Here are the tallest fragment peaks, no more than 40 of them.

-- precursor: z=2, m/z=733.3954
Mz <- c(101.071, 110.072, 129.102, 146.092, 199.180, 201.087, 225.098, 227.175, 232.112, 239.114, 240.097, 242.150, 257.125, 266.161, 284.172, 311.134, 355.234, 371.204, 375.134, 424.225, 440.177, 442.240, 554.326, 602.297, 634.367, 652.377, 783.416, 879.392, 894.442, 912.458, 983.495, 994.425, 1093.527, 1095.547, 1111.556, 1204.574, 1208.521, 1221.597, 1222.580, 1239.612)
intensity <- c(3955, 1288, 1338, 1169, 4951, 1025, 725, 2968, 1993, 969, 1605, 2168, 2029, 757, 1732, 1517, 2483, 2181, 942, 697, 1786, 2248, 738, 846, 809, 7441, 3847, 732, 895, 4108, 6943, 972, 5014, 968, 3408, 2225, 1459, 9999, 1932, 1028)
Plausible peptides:
* ILQQAEMPIASHK, 99%
Calculated mass: 1464.7759 Da | Mass error: +0.2 ppm | Bond coverage: 9 of 12 | Organism: Nematostella vectensis | Observed mass: 1464.776 Da | Order taken from the database: P8-I9, H12-K13
Matched peaks: 101.07 = immonium Q, 110.07 = immonium H, 129.10 = y1-H2O, 199.18 = a2, 201.09 = internal AE, 225.10 = internal SH, 227.18 = b2, 242.15 = internal LQ, 257.13 = internal QQ, 266.16 = y2-H2O, 284.17 = y2, 355.23 = b3, 371.20 = y3, 442.24 = y4, 554.33 = b5, 634.37 = y6-H2O, 652.38 = y6, 783.42 = y7, 894.44 = b8-NH3, 912.46 = y8, 983.50 = y9, 1111.56 = y10, 1221.60 = y11-H2O, 1222.58 = y11-NH3, 1239.61 = y11

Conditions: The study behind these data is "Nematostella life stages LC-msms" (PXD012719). The sample was taken from Nematostella vectensis. Protein cleavage by trypsin. Mass spectrometer used: Q Exactive. Processing: isotope clusters collapsed and converted to charge 1; other peaks left as measured.